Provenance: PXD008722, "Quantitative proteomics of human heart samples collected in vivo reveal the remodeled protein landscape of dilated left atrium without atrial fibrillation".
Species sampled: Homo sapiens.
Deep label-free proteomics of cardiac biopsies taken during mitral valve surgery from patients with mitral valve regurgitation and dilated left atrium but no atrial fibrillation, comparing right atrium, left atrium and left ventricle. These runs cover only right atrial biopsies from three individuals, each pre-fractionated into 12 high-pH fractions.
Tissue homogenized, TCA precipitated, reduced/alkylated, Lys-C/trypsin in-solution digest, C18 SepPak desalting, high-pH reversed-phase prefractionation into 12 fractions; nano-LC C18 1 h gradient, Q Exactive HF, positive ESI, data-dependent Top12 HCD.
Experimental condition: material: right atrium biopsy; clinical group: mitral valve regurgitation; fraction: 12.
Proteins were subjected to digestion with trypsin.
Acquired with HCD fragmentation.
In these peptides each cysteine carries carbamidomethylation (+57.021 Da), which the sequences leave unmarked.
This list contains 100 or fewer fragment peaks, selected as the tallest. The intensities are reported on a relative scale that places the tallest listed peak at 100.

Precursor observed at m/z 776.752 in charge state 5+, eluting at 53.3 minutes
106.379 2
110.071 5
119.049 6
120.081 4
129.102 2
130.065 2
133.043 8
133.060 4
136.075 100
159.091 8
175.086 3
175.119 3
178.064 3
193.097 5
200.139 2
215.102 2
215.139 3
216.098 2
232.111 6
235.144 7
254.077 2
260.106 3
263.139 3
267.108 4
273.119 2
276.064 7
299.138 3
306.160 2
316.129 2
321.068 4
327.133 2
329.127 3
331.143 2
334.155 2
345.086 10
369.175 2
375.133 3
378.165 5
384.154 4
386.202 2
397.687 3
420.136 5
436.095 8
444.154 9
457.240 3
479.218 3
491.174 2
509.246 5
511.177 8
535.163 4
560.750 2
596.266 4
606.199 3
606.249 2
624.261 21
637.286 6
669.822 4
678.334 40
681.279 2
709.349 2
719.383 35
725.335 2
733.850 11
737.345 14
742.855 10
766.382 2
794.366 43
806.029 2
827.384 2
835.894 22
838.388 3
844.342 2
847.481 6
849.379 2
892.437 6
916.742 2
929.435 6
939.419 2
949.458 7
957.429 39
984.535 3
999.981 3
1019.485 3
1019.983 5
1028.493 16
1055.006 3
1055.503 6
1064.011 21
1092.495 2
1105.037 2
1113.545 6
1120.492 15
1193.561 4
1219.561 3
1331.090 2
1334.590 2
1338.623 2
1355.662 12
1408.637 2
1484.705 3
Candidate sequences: {"HEEDLLGYYVDCCVAGTNLWEPCNHKPIGYNR": 0.99}
Chemical formula: C169H247N47O53S3; Calculated monoisotopic mass: 3878.7239 Da; Bonds covered: 24 of 31; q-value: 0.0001; Protein match: Myomesin-2 (MYOM2, P54296); Taxon: Homo sapiens; Precursor neutral mass: 3878.724 Da
Peak identities:
| m/z | ion |
|---|---|
| 110.07 | immonium H |
| 133.04 | immonium C(cam) |
| 136.08 | immonium Y |
| 159.09 | immonium W |
| 175.12 | y1 |
| 215.10 | int. VD |
| 216.10 | int. TN |
| 232.11 | int. CV-CO |
| 235.14 | int. YV-CO |
| 260.11 | int. CV |
| 263.14 | int. YV |
| 267.11 | b2 |
| 273.12 | int. GTN |
| 276.06 | int. DC |
| 299.14 | int. YY-CO |
| 316.13 | int. WE |
| 321.07 | int. CC |
| 327.13 | int. YY |
| 331.14 | int. CVA |
| 369.18 | b6++ |
| 375.13 | int. VDC |
| 378.17 | int. YVD |
| 384.15 | int. GYY |
| 386.20 | int. GTNL |
| 397.69 | b7++ |
| 420.14 | int. CCV |
| 436.10 | int. DCC |
| 479.22 | b8++ |
| 491.17 | int. CCVA |
| 509.25 | y4 |
| 511.18 | b4 |
| 535.16 | int. VDCC |
| 560.75 | b9++ |
| 596.27 | a5 |
| 606.25 | b5-H2O |
| 624.26 | b5 |
| 637.29 | int. PCNHK |
| 669.82 | y11-NH3++ |
| 678.33 | y11++ |
| 709.35 | a6 |
| 719.38 | y6 |
| 733.85 | y12-H2O++ |
| 737.35 | b6 |
| 742.86 | y12++ |
| 794.37 | b7 |
| 827.38 | y13-NH3++ |
| 835.89 | y13++ |
| 847.48 | y7 |
| 849.38 | y21+++ |
| 892.44 | y14++ |
| 929.44 | a8 |
| 939.42 | b8-H2O |
| 949.46 | y15++ |
| 957.43 | b8 |
| 984.54 | y8 |
| 999.98 | y16++ |
| 1019.49 | y17-H2O++ |
| 1019.98 | y17-NH3++ |
| 1028.49 | y17++ |
| 1055.01 | y18-H2O++ |
| 1055.50 | y18-NH3++ |
| 1064.01 | y18++ |
| 1092.50 | a9 |
| 1105.04 | y19-NH3++ |
| 1113.55 | y19++ |
| 1120.49 | b9 |
| 1193.56 | y20++ |
| 1219.56 | b10 |
| 1331.09 | y22++ |
| 1334.59 | b11 |
| 1338.62 | y11-NH3 |
| 1355.66 | y11 |
| 1484.71 | y12 |